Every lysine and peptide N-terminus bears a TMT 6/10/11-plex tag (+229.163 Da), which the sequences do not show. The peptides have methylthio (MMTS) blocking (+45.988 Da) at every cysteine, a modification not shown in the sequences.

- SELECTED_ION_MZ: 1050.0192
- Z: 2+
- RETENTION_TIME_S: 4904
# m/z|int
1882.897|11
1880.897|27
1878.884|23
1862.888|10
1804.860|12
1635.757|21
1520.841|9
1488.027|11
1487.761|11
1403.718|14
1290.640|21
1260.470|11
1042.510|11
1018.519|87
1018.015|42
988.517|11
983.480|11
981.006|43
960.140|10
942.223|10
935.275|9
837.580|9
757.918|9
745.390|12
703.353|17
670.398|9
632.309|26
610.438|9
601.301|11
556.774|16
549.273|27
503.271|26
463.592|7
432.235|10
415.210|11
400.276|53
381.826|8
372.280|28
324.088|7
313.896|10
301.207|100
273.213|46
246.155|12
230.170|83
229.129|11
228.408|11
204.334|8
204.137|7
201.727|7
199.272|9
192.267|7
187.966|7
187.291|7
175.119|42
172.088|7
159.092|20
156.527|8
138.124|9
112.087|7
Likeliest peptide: AVCM(ox)LSNTTAIAEAWAR (confident, 99%)
PTMs: oxidation on M4
Chemical formula: C86[13C]4H148N23[15N]O27S3
Calculated monoisotopic mass: 2098.0212 Da
Bonds covered: 12 of 16
Observed mass: 2098.024 Da
Stretches of unproven order: S6-T8, T9-I11
Fragment annotation:
* 301.207 = b1
* 1018.519 = p-CH4SO(2+) 13C
* 230.170 = tag ion
* 400.276 = b2
* 273.213 = a1
* 175.119 = y1
* 1018.015 = p-CH4SO(2+)
* 372.280 = a2
* 549.273 = b3
* 503.271 = y4
* 632.309 = y5
* 1290.640 = y12
* 1635.757 = y15-CH4SO
* 159.092 = imm(W)
* 703.353 = y6
* 1403.718 = y13
* 745.390 = b5-CH4SO
* 246.155 = y2
* 988.517 = y9
* 415.210 = y3-NH3
* 229.129 = y2-NH3
* 432.235 = y3
* 112.087 = imm(R-NH3)

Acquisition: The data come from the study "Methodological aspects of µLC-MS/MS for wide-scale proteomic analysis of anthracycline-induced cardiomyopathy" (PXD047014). Sample from Oryctolagus cuniculus. The study tests whether microflow LC-MS/MS can replace nanoflow LC-MS/MS for deep TMT-based proteomics, applied to rabbit left ventricular myocardium from severe daunorubicin-induced cardiomyopathy. Three daunorubicin-treated and three saline control rabbits were TMT-labelled, pooled, and analysed after 1D or 2D (high-pH fractionation) separation. The sample: strain: New Zealand White; material: left ventricular myocardium; tmt channels: daunorubicin-treated and saline control, 3 animals each. The protein sample was treated with trypsin for digestion. Spectra were acquired by HCD fragmentation; the instrument was Q Exactive.